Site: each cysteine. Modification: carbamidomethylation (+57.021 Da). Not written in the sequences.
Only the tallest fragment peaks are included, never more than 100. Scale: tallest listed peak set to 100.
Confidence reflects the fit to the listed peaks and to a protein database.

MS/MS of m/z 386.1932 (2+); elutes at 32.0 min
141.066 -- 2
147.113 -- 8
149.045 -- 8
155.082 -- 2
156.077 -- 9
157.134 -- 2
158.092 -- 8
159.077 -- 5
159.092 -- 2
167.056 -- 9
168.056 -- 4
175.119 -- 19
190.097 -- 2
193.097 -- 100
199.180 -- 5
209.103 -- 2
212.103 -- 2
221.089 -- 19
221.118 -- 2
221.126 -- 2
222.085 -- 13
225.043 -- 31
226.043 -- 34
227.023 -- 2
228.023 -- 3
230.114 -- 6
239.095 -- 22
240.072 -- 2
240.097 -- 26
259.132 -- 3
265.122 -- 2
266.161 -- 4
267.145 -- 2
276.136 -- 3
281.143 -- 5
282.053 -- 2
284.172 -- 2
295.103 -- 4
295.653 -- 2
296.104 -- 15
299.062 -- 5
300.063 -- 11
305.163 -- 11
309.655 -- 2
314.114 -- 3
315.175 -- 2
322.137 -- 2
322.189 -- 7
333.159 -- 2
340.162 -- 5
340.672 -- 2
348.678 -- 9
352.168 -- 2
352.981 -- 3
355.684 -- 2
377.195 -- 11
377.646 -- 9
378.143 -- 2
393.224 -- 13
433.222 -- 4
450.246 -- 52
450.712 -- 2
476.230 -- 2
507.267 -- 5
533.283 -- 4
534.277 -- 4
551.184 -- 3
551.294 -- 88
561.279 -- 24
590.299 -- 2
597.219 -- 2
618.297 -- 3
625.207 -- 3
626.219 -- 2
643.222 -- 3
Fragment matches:
m/z 141.066: internal-TG-H2O
m/z 158.092: y1-NH3
m/z 159.077: internal-TG
m/z 175.119: y1
m/z 193.097: a2
m/z 212.103: internal-TGA-H2O
m/z 230.114: internal-TGA
m/z 267.145: y5-H2O++
m/z 276.136: internal-GAF
m/z 305.163: y2-NH3
m/z 322.137: b3
m/z 322.189: y2
m/z 348.678: y6-H2O++
m/z 393.224: y3
m/z 433.222: y4-NH3
m/z 450.246: y4
m/z 533.283: y5-H2O
m/z 551.294: y5
Ranking:
#1 GYTGAFR [0.99]
Error: +0.9 ppm | Bonds covered: 5 of 6 | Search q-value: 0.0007 | Precursor neutral mass: 770.372 Da | Peptide ends: one end was not made by the enzyme | Order taken from the database: G1-Y2

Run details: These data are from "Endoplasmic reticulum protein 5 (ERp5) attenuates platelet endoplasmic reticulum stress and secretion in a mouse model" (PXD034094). The sample analysed here came from Mus musculus. Sample conditions: genotype: wild type; material: platelet releasate; treatment: thrombin 0.5 U/ml; time: 5 min; sex: male. Protein cleavage by trypsin. Mass spectrometer: Q Exactive HF. Fragmentation method: HCD.